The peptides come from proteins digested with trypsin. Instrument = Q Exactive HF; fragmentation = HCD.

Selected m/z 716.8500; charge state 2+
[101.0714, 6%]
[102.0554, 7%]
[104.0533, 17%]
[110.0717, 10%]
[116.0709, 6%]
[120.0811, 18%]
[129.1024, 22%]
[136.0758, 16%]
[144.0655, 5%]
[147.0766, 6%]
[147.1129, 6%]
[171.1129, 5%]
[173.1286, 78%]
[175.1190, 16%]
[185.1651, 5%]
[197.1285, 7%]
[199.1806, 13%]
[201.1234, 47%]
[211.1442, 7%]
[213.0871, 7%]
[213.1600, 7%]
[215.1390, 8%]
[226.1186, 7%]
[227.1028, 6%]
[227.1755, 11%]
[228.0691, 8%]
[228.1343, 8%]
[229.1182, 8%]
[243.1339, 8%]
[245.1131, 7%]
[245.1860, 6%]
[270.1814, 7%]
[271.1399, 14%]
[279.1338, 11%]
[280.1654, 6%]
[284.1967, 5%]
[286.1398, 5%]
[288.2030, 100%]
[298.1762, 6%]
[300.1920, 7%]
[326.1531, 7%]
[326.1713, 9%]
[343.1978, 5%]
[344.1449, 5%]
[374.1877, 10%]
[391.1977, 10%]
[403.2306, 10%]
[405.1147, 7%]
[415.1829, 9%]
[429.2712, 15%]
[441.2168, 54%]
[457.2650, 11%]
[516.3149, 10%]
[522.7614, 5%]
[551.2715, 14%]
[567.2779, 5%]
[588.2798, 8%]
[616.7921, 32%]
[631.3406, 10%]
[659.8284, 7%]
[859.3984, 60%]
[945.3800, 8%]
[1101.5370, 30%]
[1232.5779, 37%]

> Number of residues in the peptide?
10 residues.

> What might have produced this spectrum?
SIMK[GG]C[Nethylmaleimide]DIDIR
ID confidence: firm, 99%
Lower-ranked matches: none found

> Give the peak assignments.
104.0533 immonium M
173.1286 a2
175.1190 y1
201.1234 b2
229.1182 int(DI)
288.2030 y2
344.1449 int(DID)
374.1877 int(MK[GG])
403.2306 y3
516.3149 y4
551.2715 y7++
616.7921 y8++
631.3406 y5
859.3984 y6
1101.5370 y7
1232.5779 y8

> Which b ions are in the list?
b2.

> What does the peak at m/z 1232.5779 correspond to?
Peak m/z 1232.5779 -> y8: the last 8 residues (MKCDIDIR), charge 1+.

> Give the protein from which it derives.
Actin-1 (act-1, P0DM41), residues 282 to 291 (other genes whose proteins hold it: 2).